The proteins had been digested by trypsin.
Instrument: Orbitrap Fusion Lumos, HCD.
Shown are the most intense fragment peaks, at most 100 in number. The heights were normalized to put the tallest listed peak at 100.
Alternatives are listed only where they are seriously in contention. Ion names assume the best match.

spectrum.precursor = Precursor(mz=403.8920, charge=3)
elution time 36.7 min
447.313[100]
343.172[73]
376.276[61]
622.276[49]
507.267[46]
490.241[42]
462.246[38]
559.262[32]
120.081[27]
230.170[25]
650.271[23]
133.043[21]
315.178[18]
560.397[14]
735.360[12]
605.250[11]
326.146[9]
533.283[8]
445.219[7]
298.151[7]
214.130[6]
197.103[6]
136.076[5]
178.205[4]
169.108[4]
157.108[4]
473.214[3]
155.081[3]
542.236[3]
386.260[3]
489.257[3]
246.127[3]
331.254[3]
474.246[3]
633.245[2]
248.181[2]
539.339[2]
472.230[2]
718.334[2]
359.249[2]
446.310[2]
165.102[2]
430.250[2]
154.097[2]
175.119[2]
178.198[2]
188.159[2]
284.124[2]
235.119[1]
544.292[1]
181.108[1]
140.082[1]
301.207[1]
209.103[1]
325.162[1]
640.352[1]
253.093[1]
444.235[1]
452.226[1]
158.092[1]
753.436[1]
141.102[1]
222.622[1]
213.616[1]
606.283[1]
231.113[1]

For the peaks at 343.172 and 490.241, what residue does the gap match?
Gap of 147.069 observed, consistent with residue mass 147.068 for phenylalanine (F).

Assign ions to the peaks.
376.276 = y1 +K[TMT6plex], 447.313 = y2 +A, 560.397 = y3 +I, 214.130 = b2 +RG, 343.172 = b3 +E, 490.241 = b4 +F, 650.271 = b5 +C[Carbamidomethyl], 359.249 = y1-NH3, 197.103 = b2-NH3, 325.162 = b3-H2O, 326.146 = b3-NH3, 472.230 = b4-H2O, 473.214 = b4-NH3, 633.245 = b5-NH3, 315.178 = a3, 462.246 = a4, 622.276 = a5, 120.081 = immonium F, 133.043 = immonium C(cam), 230.170 = whole tag

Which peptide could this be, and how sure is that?
* RGEFC[Carbamidomethyl]IAK[TMT6plex] [0.99]

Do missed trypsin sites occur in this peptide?
n = 1; after R1.

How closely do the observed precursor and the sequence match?
Calculated m/z 403.8919 implies an error of +0.2 ppm.